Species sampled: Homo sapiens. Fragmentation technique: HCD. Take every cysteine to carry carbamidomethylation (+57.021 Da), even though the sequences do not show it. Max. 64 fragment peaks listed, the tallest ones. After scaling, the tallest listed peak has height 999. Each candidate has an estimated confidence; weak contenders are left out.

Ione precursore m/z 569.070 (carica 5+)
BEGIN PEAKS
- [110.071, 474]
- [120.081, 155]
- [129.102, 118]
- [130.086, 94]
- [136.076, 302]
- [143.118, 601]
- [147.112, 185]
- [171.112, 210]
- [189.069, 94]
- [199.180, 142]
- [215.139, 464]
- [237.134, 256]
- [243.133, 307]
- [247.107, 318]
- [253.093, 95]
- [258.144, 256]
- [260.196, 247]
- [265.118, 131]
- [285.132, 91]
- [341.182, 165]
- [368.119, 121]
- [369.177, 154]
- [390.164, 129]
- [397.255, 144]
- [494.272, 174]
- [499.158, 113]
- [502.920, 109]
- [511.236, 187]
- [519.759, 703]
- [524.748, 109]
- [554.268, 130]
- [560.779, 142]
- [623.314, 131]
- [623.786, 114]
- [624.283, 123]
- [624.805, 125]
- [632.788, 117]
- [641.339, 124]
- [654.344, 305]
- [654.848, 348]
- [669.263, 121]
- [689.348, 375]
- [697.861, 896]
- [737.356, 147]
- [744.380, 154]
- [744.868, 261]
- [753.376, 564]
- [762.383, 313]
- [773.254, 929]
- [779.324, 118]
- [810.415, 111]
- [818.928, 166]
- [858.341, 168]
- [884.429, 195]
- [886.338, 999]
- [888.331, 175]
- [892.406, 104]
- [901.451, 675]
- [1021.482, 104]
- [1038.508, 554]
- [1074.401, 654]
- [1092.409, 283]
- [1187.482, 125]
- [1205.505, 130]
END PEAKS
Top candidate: EYMDHDLMGLLESGLVHFNENHIK [90%]
Mods: none | Elemental formula: C125H189N33O39S2 | Matched intensity: 81% | Cleavages seen: 10 of 23 | Species: Homo sapiens | Order not shown by the fragments: E1-G9, G14-V16, F18-N21
Fragment annotation:
* 886.338 = b7-H2O
* 773.254 = b6-H2O
* 697.861 = y12++
* 519.759 = y8++
* 901.451 = y7
* 1074.401 = b9-H2O
* 143.118 = GL-CO internal
* 753.376 = y13-H2O++
* 1038.508 = y8
* 110.071 = imm. H
* 215.139 = LE-CO internal
* 689.348 = y12-NH3++
* 654.848 = y11++ M+1
* 762.383 = y13++
* 243.133 = LE internal
* 654.344 = y11++
* 136.076 = imm. Y
* 1092.409 = b9
* 237.134 = VH internal
* 258.144 = SGL internal
* 260.196 = y2
* 171.112 = GL internal
* 884.429 = y7-NH3
* 147.112 = y1
* 494.272 = y4-NH3
* 818.928 = y14++
* 120.081 = imm. F
* 737.356 = y6-NH3
* 397.255 = y3
* 560.779 = y9-NH3++
* 265.118 = a2
* 623.314 = y5-NH3
* 1205.505 = b10
* 1187.482 = b10-H2O
* 368.119 = DHD internal
* 129.102 = y1-H2O
* 499.158 = MDHD internal
* 810.415 = y14-NH3++
* 1021.482 = y8-NH3
* 253.093 = DH internal
* 130.086 = y1-NH3
* 189.069 = MG internal
* 285.132 = HF internal